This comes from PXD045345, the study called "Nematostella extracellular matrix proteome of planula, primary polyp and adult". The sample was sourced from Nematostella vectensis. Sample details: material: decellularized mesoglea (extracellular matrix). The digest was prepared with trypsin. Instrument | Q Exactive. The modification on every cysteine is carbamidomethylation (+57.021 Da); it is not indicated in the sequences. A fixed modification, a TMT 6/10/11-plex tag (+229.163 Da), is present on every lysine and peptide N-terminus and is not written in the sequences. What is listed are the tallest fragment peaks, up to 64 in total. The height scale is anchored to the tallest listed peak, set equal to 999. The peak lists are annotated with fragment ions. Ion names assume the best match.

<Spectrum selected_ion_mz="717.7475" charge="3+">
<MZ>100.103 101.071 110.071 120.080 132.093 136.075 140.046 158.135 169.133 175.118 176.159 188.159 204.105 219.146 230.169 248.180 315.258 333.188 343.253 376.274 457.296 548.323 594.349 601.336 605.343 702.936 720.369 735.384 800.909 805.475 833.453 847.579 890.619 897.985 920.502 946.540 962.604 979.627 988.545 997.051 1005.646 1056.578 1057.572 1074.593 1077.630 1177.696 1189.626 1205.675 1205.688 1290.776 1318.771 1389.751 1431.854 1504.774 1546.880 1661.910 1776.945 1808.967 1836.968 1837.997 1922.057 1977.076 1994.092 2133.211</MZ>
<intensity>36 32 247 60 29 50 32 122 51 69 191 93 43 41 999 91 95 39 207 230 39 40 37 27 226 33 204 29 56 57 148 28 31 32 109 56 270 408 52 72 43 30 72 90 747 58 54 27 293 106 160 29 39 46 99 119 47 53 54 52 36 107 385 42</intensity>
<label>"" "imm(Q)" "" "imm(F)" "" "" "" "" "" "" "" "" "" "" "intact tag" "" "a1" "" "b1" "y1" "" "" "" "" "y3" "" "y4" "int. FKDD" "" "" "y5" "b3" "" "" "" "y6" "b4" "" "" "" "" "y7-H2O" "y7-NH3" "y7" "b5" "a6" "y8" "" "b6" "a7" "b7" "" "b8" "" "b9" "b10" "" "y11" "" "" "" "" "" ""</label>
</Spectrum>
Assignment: LFKDDQLLDDNK
Confidence: 0.99
Mass error: +0.7 ppm | Bonds covered: 10 of 11 | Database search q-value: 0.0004 | Order not shown by the fragments: F2-K3